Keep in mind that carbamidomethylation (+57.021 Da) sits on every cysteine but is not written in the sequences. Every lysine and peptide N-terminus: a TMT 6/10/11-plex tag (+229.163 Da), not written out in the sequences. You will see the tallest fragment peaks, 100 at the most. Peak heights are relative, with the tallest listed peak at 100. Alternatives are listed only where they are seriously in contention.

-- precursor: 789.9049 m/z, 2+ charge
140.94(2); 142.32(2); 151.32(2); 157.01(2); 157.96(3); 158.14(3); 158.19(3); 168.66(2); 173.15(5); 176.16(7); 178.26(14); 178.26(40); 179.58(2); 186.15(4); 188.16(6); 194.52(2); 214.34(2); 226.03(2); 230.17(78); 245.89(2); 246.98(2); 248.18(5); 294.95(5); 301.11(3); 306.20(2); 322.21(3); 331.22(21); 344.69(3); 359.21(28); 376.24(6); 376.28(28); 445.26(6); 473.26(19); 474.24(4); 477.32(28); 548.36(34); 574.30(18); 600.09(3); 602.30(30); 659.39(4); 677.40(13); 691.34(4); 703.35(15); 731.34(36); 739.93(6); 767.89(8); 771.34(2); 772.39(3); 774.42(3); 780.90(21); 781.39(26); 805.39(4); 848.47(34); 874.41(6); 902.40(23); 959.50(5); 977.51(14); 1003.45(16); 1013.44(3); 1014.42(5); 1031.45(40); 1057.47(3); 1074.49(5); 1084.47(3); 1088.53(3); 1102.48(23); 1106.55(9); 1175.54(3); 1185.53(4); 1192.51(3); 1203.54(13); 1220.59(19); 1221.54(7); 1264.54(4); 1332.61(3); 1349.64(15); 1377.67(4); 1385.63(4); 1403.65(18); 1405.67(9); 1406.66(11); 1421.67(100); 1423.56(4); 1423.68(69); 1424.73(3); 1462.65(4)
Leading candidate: ENEEGNEATK - confident
Modifications: only the fixed ones
Chemical formula: C59[13C]8H109N15[15N]2O26
Theoretical neutral mass: 1577.7939 Da
Share of listed intensity explained: 60%
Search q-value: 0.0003
Precursor neutral mass: 1577.795 Da
Fragment assignments:
- 376.28: y1
- 477.32: y2
- 548.36: y3
- 677.40: y4
- 848.47: y6
- 977.51: y7
- 1106.55: y8
- 1220.59: y9
- 359.21: b1
- 473.26: b2
- 602.30: b3
- 731.34: b4
- 902.40: b6
- 1031.45: b7
- 1102.48: b8
- 1203.54: b9
- 659.39: y4-H2O
- 774.42: y5-NH3
- 959.50: y7-H2O
- 1088.53: y8-H2O
- 771.34: b5-NH3
- 1013.44: b7-H2O
- 1014.42: b7-NH3
- 1084.47: b8-H2O
- 1185.53: b9-H2O
- 331.22: a1
- 445.26: a2
- 574.30: a3
- 703.35: a4
- 874.41: a6
- 1003.45: a7
- 1074.49: a8
- 1175.54: a9
- 780.90: prec-H2O(2+)
- 781.39: prec-NH3(2+)
- 301.11: int EGN
- 230.17: tag ion

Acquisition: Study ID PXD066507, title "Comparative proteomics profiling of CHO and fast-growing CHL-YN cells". The sample material stems from Cricetulus griseus. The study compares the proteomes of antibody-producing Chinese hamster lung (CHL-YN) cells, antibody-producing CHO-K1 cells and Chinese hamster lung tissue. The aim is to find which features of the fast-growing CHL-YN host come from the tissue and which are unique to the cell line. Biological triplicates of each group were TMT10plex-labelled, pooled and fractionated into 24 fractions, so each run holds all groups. RIPA lysis, DTT/iodoacetamide, SP3 cleanup, on-bead trypsin digestion, TMT10plex labelling, pooling, basic reversed-phase fractionation into 24 fractions; nanoLC C18 90 min gradient, Orbitrap Fusion Lumos, data-dependent top-15 HCD MS2. Sample conditions: tmt channels: CHO-K1-IgG cells, CHL-YN-IgG cells, lung tissue (triplicates); fraction: 23. The proteins underwent trypsin digestion. Fragmentation: HCD; instrument: Orbitrap Fusion Lumos.